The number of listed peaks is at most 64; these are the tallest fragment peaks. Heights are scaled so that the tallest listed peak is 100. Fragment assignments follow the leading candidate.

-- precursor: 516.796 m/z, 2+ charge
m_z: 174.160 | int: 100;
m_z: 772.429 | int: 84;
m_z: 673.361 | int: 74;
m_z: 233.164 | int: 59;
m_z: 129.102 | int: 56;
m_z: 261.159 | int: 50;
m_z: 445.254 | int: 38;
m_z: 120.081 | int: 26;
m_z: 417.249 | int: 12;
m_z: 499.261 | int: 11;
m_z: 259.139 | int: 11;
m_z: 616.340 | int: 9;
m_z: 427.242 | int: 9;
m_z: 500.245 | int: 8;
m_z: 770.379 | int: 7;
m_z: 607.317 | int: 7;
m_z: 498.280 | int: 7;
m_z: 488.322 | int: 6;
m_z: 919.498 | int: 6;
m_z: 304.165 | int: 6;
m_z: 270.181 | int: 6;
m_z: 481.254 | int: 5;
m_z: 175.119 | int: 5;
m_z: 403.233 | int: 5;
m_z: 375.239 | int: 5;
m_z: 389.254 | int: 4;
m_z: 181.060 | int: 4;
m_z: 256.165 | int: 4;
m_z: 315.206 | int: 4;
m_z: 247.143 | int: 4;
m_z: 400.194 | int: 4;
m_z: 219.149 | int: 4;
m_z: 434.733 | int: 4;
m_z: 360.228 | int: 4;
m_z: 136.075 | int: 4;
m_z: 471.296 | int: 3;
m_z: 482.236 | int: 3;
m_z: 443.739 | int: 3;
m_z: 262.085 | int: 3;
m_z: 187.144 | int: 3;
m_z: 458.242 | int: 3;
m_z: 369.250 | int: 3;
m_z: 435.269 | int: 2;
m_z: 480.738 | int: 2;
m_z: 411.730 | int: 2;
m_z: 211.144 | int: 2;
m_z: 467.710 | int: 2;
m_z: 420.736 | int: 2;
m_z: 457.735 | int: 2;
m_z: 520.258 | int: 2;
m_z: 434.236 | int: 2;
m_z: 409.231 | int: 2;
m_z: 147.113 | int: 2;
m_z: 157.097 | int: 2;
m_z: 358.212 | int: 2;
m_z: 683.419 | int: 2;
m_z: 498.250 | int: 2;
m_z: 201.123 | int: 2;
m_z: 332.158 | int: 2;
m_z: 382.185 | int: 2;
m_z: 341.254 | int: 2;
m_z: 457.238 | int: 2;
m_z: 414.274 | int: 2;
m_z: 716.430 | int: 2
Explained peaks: y1 = 175.119, y5++ = 259.139, y6 = 616.340, y7 = 673.361, y8 = 772.429, y9 = 919.498, b2 = 261.159, b3 = 360.228, b4 = 417.249, y3-NH3 = 332.158, y5-H2O = 499.261, y5-NH3 = 500.245, a2 = 233.164, a4 = 389.254, internal VG-CO = 129.102, internal VG = 157.097, internal FV-CO = 219.149, internal FV = 247.143, internal VGV = 256.165, internal FVG = 304.165, internal FVGV = 403.233, immonium F = 120.081
Rank 1: LFVGVPASSR
Estimated confidence: high
Modified residues: none; Elemental formula: C47H77N13O13; Monoisotopic mass: 1031.5764 Da; Share of listed intensity explained: 62%; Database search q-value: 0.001; Species: Candida albicans; Measured neutral mass: 1031.577 Da; Residues whose order the peaks leave open: P6-S9

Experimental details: Species of origin: Candida albicans. Sample conditions: strain: SC5314; material: biofilm-derived extracellular vesicles; medium: RPMI 1640 with HEPES; time: 48 h biofilm growth. Enzyme: trypsin. Acquired on Q Exactive HF.